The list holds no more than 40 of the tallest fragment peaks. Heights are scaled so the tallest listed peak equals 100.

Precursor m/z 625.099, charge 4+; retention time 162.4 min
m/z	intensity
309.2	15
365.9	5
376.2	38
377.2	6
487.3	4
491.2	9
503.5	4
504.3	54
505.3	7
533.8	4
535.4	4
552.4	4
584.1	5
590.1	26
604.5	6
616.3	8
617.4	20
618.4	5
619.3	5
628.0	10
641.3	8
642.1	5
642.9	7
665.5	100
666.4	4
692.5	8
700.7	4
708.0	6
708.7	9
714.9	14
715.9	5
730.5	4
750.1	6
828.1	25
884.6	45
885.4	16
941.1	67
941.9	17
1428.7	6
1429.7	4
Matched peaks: y(1) 376.2; y(2) 504.3; y(3) 617.4; y(3) 2+ 309.2; y(4) 730.5; y(4) 2+ 365.9; y(7) 2+ 535.4; y(16) 3+ 708.7; b(11) 2+ 641.3; b(12) 1428.7; b(12) 2+ 714.9; b(14) 2+ 828.1; b(15) 2+ 884.6; b(16) 2+ 941.1; y(1) isotope 377.2; y(2) isotope 505.3; y(3) isotope 618.4; b(12) isotope 1429.7
Candidates, best first: {"C(+57.02)TIQVTHLAQEFPEIIIQK(+229.16)": "99%"}
Modifications: carbamidomethylation on C1 and a TMT 6/10/11-plex tag on K19 | Calculated monoisotopic mass: 2496.3613 Da | Share of listed intensity explained: 56% | Protein: Platelet endothelial cell adhesion molecule (PECAM1, P16284)

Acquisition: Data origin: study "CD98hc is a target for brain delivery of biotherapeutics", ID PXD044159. Taxonomy: Homo sapiens. Protease for the digest: trypsin. Fragmentation: CID; instrument: Orbitrap Fusion. Expect fragment mass errors of up to 0.5 m/z.